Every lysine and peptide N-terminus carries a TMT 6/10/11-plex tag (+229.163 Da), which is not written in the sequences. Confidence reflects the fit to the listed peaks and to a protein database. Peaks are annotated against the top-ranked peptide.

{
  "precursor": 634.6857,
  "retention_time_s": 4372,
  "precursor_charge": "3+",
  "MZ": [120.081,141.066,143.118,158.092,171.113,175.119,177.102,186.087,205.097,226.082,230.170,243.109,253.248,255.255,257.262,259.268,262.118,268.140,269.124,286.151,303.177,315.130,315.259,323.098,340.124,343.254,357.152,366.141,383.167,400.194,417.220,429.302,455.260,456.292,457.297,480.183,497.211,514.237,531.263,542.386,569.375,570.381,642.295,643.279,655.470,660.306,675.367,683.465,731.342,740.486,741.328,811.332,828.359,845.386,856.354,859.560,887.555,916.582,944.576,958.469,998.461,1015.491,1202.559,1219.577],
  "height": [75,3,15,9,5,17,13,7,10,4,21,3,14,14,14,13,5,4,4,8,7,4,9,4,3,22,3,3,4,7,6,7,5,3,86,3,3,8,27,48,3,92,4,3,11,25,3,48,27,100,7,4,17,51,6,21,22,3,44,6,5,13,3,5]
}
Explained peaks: 120.08 = imm. F | 143.12 = internal-LG-CO | 158.09 = y1-NH3 | 171.11 = internal-LG | 175.12 = y1 | 177.10 = internal-GF-CO | 186.09 = internal-NA | 205.10 = internal-GF | 230.17 = whole tag | 243.11 = internal-NQ | 262.12 = internal-GFG | 286.15 = y2-NH3 | 303.18 = y2 | 315.13 = internal-NAE | 315.26 = a1 | 343.25 = b1 | 357.15 = internal-NNQ | 400.19 = y3-NH3 | 417.22 = y3 | 429.30 = a2 | 457.30 = b2 | 514.24 = y4-NH3 | 531.26 = y4 | 542.39 = a3 | 570.38 = b3 | 642.30 = y5-H2O | 643.28 = y5-NH3 | 655.47 = a4 | 660.31 = y5 | 683.47 = b4 | 731.34 = y6 | 740.49 = b5 | 828.36 = y7-NH3 | 845.39 = y7 | 859.56 = a6 | 887.56 = b6 | 916.58 = a7 | 944.58 = b7 | 958.47 = y8 | 998.46 = y9-NH3 | 1015.49 = y9 | 1202.56 = y11-NH3 | 1219.58 = y11
Best hit: LNLLGFGINAENNQR (confidence 0.99)
Modifications: only the fixed ones
Chemical formula: C80[13C]4H137N24[15N]O25
Backbone bonds with an ion: 14 of 14
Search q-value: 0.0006
Measured neutral mass: 1901.035 Da
Stretches of unproven order: none

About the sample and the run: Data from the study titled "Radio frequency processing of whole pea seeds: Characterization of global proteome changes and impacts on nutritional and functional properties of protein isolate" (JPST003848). Sampled organism(s): Lathyrus oleraceus subsp. oleraceus. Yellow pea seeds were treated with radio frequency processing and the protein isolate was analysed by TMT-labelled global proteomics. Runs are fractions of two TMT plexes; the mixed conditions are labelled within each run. The protease here was trypsin. Instrument for these spectra: Q Exactive.